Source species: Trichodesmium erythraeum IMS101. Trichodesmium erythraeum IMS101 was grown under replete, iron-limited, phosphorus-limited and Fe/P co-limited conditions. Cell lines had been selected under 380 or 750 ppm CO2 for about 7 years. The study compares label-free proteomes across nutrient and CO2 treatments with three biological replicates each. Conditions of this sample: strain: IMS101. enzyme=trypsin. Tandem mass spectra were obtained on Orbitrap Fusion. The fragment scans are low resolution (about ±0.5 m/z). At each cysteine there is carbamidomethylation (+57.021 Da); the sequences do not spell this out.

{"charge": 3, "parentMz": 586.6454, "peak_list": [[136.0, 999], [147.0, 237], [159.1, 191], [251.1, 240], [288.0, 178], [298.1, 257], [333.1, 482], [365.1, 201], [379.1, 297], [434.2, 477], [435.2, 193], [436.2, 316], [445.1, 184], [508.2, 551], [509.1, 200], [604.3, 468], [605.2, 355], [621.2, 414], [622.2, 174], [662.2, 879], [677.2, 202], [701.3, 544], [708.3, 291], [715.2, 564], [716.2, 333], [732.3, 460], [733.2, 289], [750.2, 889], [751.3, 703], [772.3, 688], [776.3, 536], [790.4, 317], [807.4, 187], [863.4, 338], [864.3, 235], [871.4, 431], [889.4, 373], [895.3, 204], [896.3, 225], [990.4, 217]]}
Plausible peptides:
- LHQELELYQGLTWK	0.99
Precursor error: -0.3 ppm; Share of listed intensity explained: 46%; Bonds covered: 11 of 13; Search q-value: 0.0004; Protein: AhpC/TSA antioxidant enzyme (Tery_4161, Q10X57); Residues: 100-113; Species: Trichodesmium erythraeum; Observed mass: 1756.914 Da
Assigned peaks: imm. Y = 136.0; y1 = 147.0; imm. W = 159.1; b2 = 251.1; y2 = 333.1; b3 = 379.1; y3 = 434.2; y3 13C = 435.2; b4 = 508.2; b4 13C = 509.1; y5 = 604.3; b5 = 621.2; b5 13C = 622.2; y6 = 732.3; b6 = 750.2; b7 = 863.4; b7 13C = 864.3; y7 = 895.3